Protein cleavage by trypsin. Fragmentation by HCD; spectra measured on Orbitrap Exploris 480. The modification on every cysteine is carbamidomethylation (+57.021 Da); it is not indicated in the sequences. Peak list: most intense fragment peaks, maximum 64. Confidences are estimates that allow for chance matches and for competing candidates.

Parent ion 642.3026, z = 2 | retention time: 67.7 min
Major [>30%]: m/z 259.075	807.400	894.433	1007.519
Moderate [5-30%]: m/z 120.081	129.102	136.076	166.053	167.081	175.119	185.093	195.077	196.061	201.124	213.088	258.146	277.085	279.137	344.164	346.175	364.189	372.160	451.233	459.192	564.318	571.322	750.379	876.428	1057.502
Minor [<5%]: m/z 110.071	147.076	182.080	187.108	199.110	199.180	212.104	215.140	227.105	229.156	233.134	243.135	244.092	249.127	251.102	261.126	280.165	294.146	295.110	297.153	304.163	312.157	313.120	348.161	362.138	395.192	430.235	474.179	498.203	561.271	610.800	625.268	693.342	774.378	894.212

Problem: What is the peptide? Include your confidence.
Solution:
1) EM[Oxidation]ISGGELFER (high)

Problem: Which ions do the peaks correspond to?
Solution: 120.081 -> imm. F, 175.119 -> y1, 201.124 -> internal IS, 213.088 -> b2-CH4SO, 215.140 -> internal EL-CO, 233.134 -> internal M[Oxidation]I-CO, 243.135 -> internal EL, 244.092 -> internal GGE, 258.146 -> internal ISG, 259.075 -> b2-H2O, 261.126 -> internal M[Oxidation]I, 277.085 -> b2, 304.163 -> y2, 348.161 -> internal M[Oxidation]IS, 372.160 -> b3-H2O, 451.233 -> y3, 459.192 -> b4-H2O, 564.318 -> y4, 750.379 -> y6, 807.400 -> y7, 876.428 -> y8-H2O, 894.433 -> y8, 1007.519 -> y9

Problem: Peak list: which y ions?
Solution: y1, y2, y3, y4, y6, y7, y8 and y9.

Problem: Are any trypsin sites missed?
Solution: No missed cleavages.